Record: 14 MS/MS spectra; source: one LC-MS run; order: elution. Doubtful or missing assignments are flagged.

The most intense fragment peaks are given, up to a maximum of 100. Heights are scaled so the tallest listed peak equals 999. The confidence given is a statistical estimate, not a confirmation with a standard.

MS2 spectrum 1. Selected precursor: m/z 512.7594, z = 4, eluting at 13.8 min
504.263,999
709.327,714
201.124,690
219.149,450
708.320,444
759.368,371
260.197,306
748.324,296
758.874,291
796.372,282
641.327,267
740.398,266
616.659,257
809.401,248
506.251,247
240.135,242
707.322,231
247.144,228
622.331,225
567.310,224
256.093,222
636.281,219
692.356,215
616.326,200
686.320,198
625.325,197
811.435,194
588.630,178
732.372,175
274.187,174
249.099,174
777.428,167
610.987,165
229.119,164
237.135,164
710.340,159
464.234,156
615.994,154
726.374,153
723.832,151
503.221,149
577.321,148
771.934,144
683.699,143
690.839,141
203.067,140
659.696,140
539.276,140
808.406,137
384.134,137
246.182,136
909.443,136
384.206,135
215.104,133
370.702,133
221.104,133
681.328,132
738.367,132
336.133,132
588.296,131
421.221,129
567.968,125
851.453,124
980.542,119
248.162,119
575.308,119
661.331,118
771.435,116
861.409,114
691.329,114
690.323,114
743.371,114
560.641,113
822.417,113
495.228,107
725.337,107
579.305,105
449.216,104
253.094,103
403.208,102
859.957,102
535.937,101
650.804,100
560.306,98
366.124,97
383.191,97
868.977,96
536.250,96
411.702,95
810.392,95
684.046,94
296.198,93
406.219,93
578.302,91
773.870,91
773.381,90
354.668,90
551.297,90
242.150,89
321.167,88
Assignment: GEVFVHMDHK(+57.02)HVEEAVK
How sure: very low, 20%
Also possible: GEVFVHMDH(+57.02)KHVEEAVK - very low, 10%; another sequence or form - medium, 70%
The site of the modification is ambiguous.
Observed mass: 2047.008 Da
Fragment assignments (best match):
y12++	758.874
y12+++	506.251
y9++	567.310
y7	811.435
y14+++ 13C	588.630
y13+++	539.276
y13++	808.406
y2	246.182
y14+++	588.296
y5	575.308
y7++	406.219

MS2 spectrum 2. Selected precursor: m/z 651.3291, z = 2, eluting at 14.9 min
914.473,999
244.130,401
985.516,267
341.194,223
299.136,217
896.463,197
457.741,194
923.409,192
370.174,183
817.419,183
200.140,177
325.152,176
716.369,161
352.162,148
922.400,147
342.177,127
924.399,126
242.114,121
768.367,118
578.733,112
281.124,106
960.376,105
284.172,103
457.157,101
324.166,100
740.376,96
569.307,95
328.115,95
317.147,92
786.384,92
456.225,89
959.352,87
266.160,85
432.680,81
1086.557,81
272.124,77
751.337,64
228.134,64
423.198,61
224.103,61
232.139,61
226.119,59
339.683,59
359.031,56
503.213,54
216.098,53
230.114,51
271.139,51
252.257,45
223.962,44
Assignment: GSATAPTFLN(+0.98)GHK
How sure: high, 98%
Modified residues: deamidation on N10; Observed mass: 1300.644 Da
Fragment assignments:
y8	914.473
int ATA	244.130
y9	985.516
y3	341.194
b4-H2O	299.136
y8-H2O	896.463
y8++	457.741
b5-H2O	370.174
y7	817.419
y6	716.369
y2	284.172
y3-NH3	324.166
y5	569.307
b4	317.147
y4	456.225
y2-H2O	266.160
y10	1086.557
int LN(+0.98)GH	423.198
int ATA-H2O	226.119
b3	216.098

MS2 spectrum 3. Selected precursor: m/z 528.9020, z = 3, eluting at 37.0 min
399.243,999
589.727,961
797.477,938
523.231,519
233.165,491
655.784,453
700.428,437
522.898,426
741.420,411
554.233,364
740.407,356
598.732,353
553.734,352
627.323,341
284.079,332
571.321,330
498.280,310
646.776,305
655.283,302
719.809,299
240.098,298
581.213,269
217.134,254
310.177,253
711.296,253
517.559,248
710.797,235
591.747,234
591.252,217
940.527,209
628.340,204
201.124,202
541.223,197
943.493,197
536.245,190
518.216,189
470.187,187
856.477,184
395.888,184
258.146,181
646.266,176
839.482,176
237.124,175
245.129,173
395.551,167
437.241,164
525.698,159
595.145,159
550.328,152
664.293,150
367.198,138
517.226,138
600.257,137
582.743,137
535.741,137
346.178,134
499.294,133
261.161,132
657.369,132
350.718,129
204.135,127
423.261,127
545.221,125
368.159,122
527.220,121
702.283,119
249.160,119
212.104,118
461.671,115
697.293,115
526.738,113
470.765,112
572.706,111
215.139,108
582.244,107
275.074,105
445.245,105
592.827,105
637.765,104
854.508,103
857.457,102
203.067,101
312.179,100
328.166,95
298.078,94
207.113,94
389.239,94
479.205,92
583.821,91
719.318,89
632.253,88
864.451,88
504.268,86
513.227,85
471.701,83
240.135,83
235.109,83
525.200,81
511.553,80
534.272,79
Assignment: EQQEIAASWDLEK with a calcium ion in place of two protons (+37.947 Da); the site is not settled
How sure: very low, 25%
Also possible: another sequence or form - medium, 75%
Observed mass: 1583.684 Da
Fragment assignments:
precursor-NH3+++	523.231
y11-NH3++	655.784
precursor-H2O+++	522.898
y11-H2O++	655.283
y12-NH3++	719.809
b2-H2O	240.098
y10-NH3++	591.747
y10-H2O++	591.252
y2-H2O	258.146
y11++	664.293
y10++	600.257
y9++	535.741
b3-H2O	368.159
y9-H2O++	526.738
y3	389.239
y8++	479.205
y12-H2O++	719.318

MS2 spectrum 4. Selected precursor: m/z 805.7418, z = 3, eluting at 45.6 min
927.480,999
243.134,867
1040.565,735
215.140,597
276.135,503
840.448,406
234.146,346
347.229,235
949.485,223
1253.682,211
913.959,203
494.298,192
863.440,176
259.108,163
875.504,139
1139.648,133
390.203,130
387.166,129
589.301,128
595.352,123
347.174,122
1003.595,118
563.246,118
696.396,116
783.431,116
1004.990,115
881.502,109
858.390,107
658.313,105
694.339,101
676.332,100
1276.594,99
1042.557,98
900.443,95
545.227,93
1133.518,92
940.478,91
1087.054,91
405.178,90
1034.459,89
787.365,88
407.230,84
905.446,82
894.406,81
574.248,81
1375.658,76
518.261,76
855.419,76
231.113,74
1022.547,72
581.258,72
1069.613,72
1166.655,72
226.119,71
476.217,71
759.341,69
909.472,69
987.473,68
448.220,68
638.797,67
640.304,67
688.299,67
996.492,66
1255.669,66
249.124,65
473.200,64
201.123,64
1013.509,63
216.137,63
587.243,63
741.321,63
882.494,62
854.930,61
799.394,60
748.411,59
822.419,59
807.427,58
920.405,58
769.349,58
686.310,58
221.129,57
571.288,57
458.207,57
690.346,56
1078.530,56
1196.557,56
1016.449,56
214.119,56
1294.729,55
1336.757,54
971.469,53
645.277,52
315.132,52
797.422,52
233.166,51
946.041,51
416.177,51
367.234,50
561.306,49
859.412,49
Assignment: LEFQATN(+0.98)DNKNVLSGSTTFISK
How sure: fairly high, 90%
Modified residues: deamidation on N7; Observed mass: 2414.204 Da
Fragment assignments:
y9	927.480
b2	243.134
y10	1040.565
a2	215.140
int FQ	276.135
y8	840.448
y2	234.146
y3	347.229
y18++	949.485
y12	1253.682
y17++	913.959
y4	494.298
y16++	863.440
y11	1139.648
b3	390.203
int EFQ-H2O	387.166
b5	589.301
y5	595.352
int FQA	347.174
y6	696.396
y7	783.431
y19-NH3++	1004.990
b11	1276.594
y18-H2O++	940.478
y20++	1087.054
int EFQ	405.178
b9	1034.459
b7-H2O	787.365
y17-NH3++	905.446
b12	1375.658
b4	518.261
int TF-H2O	231.113
y10-H2O	1022.547
int EFQA	476.217
y9-H2O	909.472
int FQAT	448.220
b11++	638.797
int TF	249.124
int N(+0.98)DNK	473.200
int LS	201.123
y19++	1013.509
y2-H2O	216.137
y16-NH3++	854.930
y14++	748.411
b8	920.405
int TF-CO	221.129
b5-H2O	571.288
b6	690.346
y20-NH3++	1078.530
b9-H2O	1016.449
int NV	214.119
y15-NH3++	797.422
int QATN(+0.98)	416.177
y11-H2O++	561.306

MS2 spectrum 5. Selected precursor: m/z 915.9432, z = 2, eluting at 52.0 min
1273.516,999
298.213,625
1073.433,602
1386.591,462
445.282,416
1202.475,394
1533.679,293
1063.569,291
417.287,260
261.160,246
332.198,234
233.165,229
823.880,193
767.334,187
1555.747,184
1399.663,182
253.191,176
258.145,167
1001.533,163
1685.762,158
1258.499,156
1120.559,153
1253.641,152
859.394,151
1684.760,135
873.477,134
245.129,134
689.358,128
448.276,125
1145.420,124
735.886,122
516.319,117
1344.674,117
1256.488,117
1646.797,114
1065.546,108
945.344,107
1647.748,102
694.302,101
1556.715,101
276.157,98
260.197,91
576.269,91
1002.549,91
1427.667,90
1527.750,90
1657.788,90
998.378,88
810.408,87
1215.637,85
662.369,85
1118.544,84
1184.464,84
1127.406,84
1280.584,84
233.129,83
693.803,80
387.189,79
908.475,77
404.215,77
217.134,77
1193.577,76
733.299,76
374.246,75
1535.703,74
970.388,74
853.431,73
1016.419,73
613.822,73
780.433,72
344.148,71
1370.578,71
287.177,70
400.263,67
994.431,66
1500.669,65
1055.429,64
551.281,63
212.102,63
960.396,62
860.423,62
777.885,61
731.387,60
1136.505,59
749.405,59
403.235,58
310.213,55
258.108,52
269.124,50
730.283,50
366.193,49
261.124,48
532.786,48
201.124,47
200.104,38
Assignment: IALFIAEGGPEC(+57.02)FQEK + a sodium ion in place of a proton (+21.982 Da) (site open)
How sure: fairly high, 90%
Observed mass: 1829.872 Da
Fragment assignments:
y11	1273.516
b3	298.213
y9	1073.433
y12	1386.591
b4	445.282
y10	1202.475
y13	1533.679
a4	417.287
int LF	261.160
int ALF	332.198
int LF-CO	233.165
y14++	823.880
y13++	767.334
b14	1555.747
a13	1399.663
y2-H2O	258.145
b15 13C	1685.762
b11	1120.559
y15++	859.394
b15	1684.760
y11-NH3	1256.488
y12++ 13C	694.302
y2	276.157
b13	1427.667
y10-H2O	1184.464
b12	1280.584
y12++	693.803
y3-NH3	387.189
y3	404.215
int LFI	374.246
y8	1016.419
y9-H2O	1055.429
y4	551.281
int GGP	212.102
int QE	258.108

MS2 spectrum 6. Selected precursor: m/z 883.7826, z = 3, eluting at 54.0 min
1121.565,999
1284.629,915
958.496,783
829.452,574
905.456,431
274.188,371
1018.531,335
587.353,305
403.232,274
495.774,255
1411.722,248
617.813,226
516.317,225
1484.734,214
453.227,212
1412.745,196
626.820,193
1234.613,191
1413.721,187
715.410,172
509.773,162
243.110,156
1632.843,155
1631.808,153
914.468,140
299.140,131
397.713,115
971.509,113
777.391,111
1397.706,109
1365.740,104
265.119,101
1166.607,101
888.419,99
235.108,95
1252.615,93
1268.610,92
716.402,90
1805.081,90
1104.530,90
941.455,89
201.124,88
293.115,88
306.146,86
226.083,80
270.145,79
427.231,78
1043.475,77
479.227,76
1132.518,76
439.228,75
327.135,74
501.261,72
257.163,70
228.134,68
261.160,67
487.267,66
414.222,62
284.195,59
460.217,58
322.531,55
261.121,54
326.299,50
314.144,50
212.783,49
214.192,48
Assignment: TGFTAK(+57.02)NQIFSIYYENQALEVR
How sure: medium, 70%
Also possible: another sequence or form - very low, 30%
Observed mass: 2648.326 Da
Fragment assignments:
y9	1121.565
y10	1284.629
y8	958.496
y7	829.452
b8	905.456
y2	274.188
b9	1018.531
y5	587.353
y3	403.232
b11-H2O++	617.813
y4	516.317
y12	1484.734
b8++	453.227
b11++	626.820
b11-H2O	1234.613
y6	715.410
b9++	509.773
int NQ	243.110
y13	1631.808
int YY-CO	299.140
b7	777.391
y11	1397.706
int YE-CO	265.119
b8-NH3	888.419
int FS	235.108
y9-NH3	1104.530
int SI	201.124
int YE	293.115
b3	306.146
int NQAL	427.231
int YY	327.135
b9-NH3++	501.261
y2-NH3	257.163
int IF	261.160
b5-H2O	460.217
int NQA	314.144

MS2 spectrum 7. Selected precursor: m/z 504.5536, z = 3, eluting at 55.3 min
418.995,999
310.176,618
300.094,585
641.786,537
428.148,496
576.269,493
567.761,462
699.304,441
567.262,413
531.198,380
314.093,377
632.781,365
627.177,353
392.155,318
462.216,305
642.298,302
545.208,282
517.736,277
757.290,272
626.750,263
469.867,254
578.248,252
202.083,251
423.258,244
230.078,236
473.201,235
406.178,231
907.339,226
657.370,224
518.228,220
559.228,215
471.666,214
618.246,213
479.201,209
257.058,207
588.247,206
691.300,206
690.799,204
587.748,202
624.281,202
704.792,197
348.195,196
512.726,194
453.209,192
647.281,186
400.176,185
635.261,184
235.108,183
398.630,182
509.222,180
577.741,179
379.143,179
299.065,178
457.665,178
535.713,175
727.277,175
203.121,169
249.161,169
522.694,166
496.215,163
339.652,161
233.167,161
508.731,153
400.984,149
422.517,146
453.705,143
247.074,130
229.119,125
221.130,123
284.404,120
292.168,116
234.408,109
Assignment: NDMVEIDSFLYK, carrying a calcium ion in place of two protons (+37.947 Da) at an undetermined site
How sure: fairly high, 90%
Observed mass: 1510.639 Da
Fragment assignments:
y2	310.176
y10++	641.786
y9++	576.269
y9-NH3++	567.761
y11++	699.304
y9-H2O++	567.262
y10-H2O++	632.781
b5	627.177
a2	202.083
y3	423.258
b2	230.078
int SFL	348.195
y2-H2O	292.168

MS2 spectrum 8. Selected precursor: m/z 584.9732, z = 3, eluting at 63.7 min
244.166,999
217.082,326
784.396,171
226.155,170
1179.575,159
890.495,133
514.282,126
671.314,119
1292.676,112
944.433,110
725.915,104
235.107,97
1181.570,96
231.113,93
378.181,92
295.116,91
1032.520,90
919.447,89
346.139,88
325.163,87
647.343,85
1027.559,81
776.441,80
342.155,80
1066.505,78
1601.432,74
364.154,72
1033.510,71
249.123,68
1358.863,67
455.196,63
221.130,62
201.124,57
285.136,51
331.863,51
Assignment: TDFTFIHGFSELIPK selected as M+1
How sure: high, 99%
Modified residues: none; Observed mass: 1751.898 Da (M+1 peak)
Fragment assignments:
y2	244.166
b2	217.082
y2-H2O	226.155
y8	890.495
y9++	514.282
int FS	235.107
int FT-H2O	231.113
b8	919.447
b3-H2O	346.139
y9	1027.559
int HGF	342.155
b9	1066.505
b3	364.154
int FT	249.123
int FT-CO	221.130

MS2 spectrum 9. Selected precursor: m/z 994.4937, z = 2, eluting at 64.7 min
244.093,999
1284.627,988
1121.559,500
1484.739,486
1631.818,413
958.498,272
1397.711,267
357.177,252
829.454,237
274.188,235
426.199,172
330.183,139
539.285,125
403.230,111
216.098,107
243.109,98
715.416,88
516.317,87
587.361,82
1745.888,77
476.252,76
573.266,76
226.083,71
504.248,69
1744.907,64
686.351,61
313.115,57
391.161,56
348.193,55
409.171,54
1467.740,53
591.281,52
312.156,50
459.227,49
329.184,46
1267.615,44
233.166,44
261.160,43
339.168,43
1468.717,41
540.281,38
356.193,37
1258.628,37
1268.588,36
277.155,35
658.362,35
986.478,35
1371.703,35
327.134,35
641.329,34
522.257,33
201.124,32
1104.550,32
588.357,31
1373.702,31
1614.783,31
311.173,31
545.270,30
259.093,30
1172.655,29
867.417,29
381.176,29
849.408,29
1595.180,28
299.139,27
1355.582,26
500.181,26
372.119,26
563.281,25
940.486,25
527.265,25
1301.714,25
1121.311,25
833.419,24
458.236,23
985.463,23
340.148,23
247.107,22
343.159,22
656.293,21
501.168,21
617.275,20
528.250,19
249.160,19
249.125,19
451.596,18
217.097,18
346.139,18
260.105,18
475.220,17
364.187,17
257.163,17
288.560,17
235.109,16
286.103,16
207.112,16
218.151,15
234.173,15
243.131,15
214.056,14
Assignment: N(+0.98)QIFSIYYENQALEVR
How sure: fairly high, 85%
Also possible: NQ(+0.98)IFSIYYENQALEVR - very low, 10%
The site of the modification is ambiguous.
Modified residues: deamidation on N1; Observed mass: 1986.973 Da
Fragment assignments (best match):
b2	244.093
y10	1284.627
y9	1121.559
y12	1484.739
y13	1631.818
y8	958.498
y11	1397.711
b3	357.177
y7	829.454
y2	274.188
int IFS-H2O	330.183
y3	403.230
a2	216.098
int NQ	243.109
y6	715.416
y4	516.317
y5	587.361
a4	476.252
b5-H2O	573.266
b2-H2O	226.083
b4	504.248
y14	1744.907
b6-H2O	686.351
int IFS	348.193
y12-NH3	1467.740
b5	591.281
a3	329.184
y10-NH3	1267.615
int IF-CO	233.166
int IF	261.160
b3-H2O	339.168
int IY	277.155
int YY	327.134
int SI	201.124
y9-NH3	1104.550
y13-NH3	1614.783
b7	867.417
b7-H2O	849.408
int YY-CO	299.139
a5	563.281
y8-H2O	940.486
b3-NH3	340.148
int IY-CO	249.160
int FS-H2O	217.097
int SIY	364.187
y2-NH3	257.163
int FS	235.109
int FS-CO	207.112

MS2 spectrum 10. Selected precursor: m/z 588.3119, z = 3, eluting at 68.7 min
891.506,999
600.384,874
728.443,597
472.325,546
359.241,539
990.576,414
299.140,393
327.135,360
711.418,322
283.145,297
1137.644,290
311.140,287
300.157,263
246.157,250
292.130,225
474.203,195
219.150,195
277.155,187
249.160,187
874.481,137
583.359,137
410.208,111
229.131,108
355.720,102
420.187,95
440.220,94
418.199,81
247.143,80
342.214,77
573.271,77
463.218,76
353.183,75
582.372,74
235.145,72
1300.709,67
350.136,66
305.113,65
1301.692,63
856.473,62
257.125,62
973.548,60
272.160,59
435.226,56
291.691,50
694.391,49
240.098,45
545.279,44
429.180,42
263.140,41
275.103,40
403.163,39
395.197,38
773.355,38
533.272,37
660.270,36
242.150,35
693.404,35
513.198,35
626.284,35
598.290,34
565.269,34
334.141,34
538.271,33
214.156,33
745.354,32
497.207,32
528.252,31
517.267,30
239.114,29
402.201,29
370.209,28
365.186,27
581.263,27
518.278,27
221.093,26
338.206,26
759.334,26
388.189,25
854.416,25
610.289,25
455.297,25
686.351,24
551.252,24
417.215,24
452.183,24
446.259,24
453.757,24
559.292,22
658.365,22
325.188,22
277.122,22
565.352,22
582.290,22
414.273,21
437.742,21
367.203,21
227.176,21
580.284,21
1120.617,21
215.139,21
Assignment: GEIYYFVYQQILAR
How sure: medium, 75%
Also possible: another sequence or form - very low, 25%
Observed mass: 1761.914 Da
Fragment assignments:
y7	891.506
y5	600.384
y6	728.443
y4	472.325
y3	359.241
y8	990.576
int YY-CO	299.140
int YY	327.135
y6-NH3	711.418
int YF-CO	283.145
y9	1137.644
int YF	311.140
b3	300.157
y2	246.157
int YQ	292.130
int YYF	474.203
int FV-CO	219.150
int IY	277.155
int IY-CO	249.160
y7-NH3	874.481
y5-NH3	583.359
int YFV	410.208
y2-NH3	229.131
int YQQ	420.187
int IYY	440.220
int FV	247.143
y3-NH3	342.214
int YYFV	573.271
b4	463.218
int VY-CO	235.145
y10	1300.709
int QQ	257.125
y8-NH3	973.548
a3	272.160
a4	435.226
int VY	263.140
b6	773.355
int YQQI	533.272
int QI	242.150
b5	626.284
a5	598.290
int FVYQ	538.271
int QI-CO	214.156
a6	745.354
int QQI	370.209
b7-H2O	854.416
y4-NH3	455.297
y7++	446.259
y7-NH3++	437.742
int IL	227.176
y9-NH3	1120.617

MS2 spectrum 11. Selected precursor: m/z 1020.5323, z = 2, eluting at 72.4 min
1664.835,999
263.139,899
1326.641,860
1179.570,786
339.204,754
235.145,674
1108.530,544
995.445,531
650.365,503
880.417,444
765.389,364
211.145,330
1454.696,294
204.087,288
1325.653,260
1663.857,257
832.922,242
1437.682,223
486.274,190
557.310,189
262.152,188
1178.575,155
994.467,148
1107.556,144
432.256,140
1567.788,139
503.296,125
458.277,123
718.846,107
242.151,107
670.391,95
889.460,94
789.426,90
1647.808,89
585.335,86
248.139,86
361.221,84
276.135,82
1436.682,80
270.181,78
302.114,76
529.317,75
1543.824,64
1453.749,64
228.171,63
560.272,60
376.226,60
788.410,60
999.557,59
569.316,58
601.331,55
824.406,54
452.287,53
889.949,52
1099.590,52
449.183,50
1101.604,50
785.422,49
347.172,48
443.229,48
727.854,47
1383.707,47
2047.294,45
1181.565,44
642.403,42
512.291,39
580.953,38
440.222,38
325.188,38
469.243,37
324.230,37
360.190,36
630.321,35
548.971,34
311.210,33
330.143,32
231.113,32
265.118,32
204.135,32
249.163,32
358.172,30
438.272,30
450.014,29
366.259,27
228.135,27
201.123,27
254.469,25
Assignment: VYIPLQFALN(+0.98)DDFAAVSR
How sure: high, 99%
Modified residues: deamidation on N10; Observed mass: 2039.050 Da
Fragment assignments:
y15	1664.835
b2	263.139
y12	1326.641
y11	1179.570
int PLQ	339.204
a2	235.145
y10	1108.530
y9	995.445
y6	650.365
y8	880.417
y7	765.389
int IP	211.145
y13	1454.696
y15++	832.922
y13-NH3	1437.682
y5-NH3	486.274
int PLQFA	557.310
y2	262.152
y4	432.256
y14	1567.788
y5	503.296
y13-H2O++	718.846
int LQ	242.151
int PLQFAL	670.391
y16++	889.460
y15-NH3	1647.808
int QF-CO	248.139
y3	361.221
int QF	276.135
y13-H2O	1436.682
b3	376.226
y15-NH3++	824.406
int IPLQ	452.287
int QFA	347.172
y13++	727.854
int IPL	324.230

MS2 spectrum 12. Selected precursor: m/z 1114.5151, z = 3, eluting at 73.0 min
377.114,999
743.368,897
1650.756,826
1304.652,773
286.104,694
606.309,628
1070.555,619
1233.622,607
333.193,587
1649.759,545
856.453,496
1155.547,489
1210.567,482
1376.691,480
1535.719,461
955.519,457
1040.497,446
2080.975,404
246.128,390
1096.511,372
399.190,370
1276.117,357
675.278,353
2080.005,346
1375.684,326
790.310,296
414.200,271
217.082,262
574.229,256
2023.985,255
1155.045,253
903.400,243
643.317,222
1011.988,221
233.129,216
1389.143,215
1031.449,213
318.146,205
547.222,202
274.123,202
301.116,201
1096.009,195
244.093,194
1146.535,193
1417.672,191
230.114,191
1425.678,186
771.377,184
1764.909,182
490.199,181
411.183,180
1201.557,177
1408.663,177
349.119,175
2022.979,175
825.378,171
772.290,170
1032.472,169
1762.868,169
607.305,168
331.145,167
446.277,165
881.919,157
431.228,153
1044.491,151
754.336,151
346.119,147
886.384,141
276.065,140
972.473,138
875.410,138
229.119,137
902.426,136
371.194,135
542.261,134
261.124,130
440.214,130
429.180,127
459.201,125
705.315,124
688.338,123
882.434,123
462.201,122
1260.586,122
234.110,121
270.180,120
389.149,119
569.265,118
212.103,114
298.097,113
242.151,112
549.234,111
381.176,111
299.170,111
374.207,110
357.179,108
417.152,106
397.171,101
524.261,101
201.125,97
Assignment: TDC(+57.02)LGQDLQTQGPYLNC(+57.02)AAYDVLHC(+57.02)IWK selected as M+2
How sure: fairly high, 85%
Also possible: TDC(+57.02)LGQDLQTQ(+0.98)GPYLNC(+57.02)AAYDVLHC(+57.02)IWK selected as M+1 - very low, 15%
The extra dalton could be deamidation or an isotope peak.
Modified residues: carbamidomethylation on C3, carbamidomethylation on C17 and carbamidomethylation on C25; Observed mass: 3340.523 Da (M+2 peak)
Fragment assignments (best match):
b3	377.114
y5	743.368
y13 13C	1650.756
y10	1304.652
y4	606.309
y8	1070.555
y9	1233.622
y2	333.193
y13	1649.759
y6	856.453
y19++ 13C	1155.547
y20-NH3++	1210.567
y11 13C	1376.691
y12	1535.719
y7	955.519
y17++	1040.497
int C(+57.02)L-CO	246.128
y18-NH3++ 13C	1096.511
b6	675.278
y17	2080.005
y11	1375.684
b7	790.310
int LGQD	414.200
b2	217.082
y16 13C	2023.985
y19++	1155.045
b8	903.400
y16++	1011.988
int PY-CO	233.129
b9	1031.449
int GPY	318.146
b5	547.222
int C(+57.02)L	274.123
int GQD	301.116
y18-NH3++	1096.009
int QD	244.093
y19-NH3++	1146.535
int QT	230.114
y24++	1425.678
b4	490.199
int LHC(+57.02)	411.183
a3	349.119
y16	2022.979
y13++	825.378
b7-H2O	772.290
y14	1762.868
int C(+57.02)LG	331.145
y3	446.277
y14++	881.919
int GPYL	431.228
int NC(+57.02)A	346.119
int DC(+57.02)	276.065
int DL	229.119
int PY	261.124
int C(+57.02)LGQ	459.201
y11++	688.338
a4	462.201
int DC(+57.02)L	389.149
int QT-H2O	212.103
int HC(+57.02)	298.097
int LQ	242.151
int LGQ	299.170
int PYL	374.207
int QDL	357.179
int DL-CO	201.125

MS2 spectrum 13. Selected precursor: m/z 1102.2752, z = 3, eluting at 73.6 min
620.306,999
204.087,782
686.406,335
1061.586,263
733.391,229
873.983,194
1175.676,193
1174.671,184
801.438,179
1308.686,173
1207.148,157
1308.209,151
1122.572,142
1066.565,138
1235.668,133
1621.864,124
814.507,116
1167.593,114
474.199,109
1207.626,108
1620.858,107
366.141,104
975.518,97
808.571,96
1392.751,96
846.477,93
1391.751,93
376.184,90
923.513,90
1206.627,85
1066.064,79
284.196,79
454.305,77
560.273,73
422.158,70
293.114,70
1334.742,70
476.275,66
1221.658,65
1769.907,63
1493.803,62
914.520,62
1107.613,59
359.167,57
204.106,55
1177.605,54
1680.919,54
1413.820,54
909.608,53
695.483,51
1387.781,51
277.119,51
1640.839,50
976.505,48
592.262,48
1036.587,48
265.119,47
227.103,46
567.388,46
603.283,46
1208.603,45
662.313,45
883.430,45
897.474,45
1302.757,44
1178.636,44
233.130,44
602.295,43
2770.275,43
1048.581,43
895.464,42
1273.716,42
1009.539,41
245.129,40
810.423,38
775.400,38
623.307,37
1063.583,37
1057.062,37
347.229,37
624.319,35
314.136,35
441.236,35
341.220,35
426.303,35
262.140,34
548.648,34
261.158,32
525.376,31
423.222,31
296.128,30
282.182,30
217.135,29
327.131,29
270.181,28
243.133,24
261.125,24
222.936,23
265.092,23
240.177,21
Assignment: KIGIIGLITTETATSSN(+0.98)SQNVIFLDPIETVK selected as M+1
How sure: low, 60%
Also possible: KIGIIGLITTETATSSNSQ(+0.98)NVIFLDPIETVK selected as M+1 - very low, 15%; KIGIIGLITTETATSSNSQNVIFLDPIETVK selected as M+2 - very low, 10%
The extra dalton could be deamidation or an isotope peak.
Observed mass: 3303.804 Da (M+1 peak)
Fragment assignments (best match):
y6	686.406
y9	1061.586
y10 13C	1175.676
y10	1174.671
y7	801.438
b8	808.571
y4	476.275
y8	914.520
b9	909.608
b7	695.483
y12	1387.781
b21-NH3++	1057.062
y3	347.229
b5	525.376
b3-NH3	282.182

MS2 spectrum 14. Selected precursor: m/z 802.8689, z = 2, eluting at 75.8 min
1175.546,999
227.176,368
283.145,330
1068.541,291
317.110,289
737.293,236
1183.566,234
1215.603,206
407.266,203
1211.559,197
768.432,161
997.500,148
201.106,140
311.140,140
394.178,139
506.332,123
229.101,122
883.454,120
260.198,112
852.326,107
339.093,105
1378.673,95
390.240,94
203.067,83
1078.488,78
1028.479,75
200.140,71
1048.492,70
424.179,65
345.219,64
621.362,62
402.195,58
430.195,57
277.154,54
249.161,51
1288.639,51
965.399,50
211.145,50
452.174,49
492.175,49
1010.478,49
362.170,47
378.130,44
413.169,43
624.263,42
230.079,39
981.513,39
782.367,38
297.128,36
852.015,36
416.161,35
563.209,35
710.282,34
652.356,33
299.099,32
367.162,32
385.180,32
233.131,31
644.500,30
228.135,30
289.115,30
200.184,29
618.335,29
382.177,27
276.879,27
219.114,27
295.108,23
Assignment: SDNLPLIDTGYPMF and a sodium ion in place of a proton (+21.982 Da), position not fixed by the fragments
How sure: fairly high, 90%
Observed mass: 1603.723 Da
Fragment assignments:
y10	1175.546
b3	317.110
a11	1183.566
b11	1211.559
y3	394.178
y7	852.326
b2	203.067
y9	1078.488
b10	1048.492
b4	430.195
y11	1288.639
y8	965.399
b4-NH3	413.169
y2	297.128
b3-H2O	299.099
a3	289.115

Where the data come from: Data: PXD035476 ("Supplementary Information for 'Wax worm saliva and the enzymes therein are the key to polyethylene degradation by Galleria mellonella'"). Sampled organism(s): Galleria mellonella. The digesting enzyme was trypsin. Instrument for these spectra: Q Exactive HF.